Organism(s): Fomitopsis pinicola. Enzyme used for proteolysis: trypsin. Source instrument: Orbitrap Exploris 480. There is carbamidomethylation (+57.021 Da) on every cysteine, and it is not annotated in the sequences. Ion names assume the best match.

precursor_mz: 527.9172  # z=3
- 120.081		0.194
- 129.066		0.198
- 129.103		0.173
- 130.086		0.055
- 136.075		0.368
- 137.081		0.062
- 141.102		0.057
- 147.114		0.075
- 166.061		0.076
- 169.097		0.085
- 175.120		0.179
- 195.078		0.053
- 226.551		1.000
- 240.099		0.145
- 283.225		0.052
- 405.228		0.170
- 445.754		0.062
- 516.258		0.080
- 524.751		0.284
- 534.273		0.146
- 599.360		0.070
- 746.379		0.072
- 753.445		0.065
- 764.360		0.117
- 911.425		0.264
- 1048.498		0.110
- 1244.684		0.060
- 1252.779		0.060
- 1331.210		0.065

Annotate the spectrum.
imm F at 120.081, imm Y at 136.075, y1 at 175.120, b2-H2O at 240.099, y3 at 405.228, y4-H2O at 516.258, y8²⁺ at 524.751, y4 at 534.273, y6 at 764.360, y7 at 911.425, y8 at 1048.498

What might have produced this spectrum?
EQYIHFETEVMR - very strong, 99%

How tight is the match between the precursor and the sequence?
Compared with the calculated m/z (527.9171), the error amounts to +0.3 ppm.

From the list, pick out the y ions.
y1, y3, y4, y6, y7 and y8.

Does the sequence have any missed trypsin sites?
No site was missed.

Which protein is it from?
Citrate synthase (FOMPIDRAFT_133217, S8E8T8, Fomitopsis schrenkii), residues 117 to 128.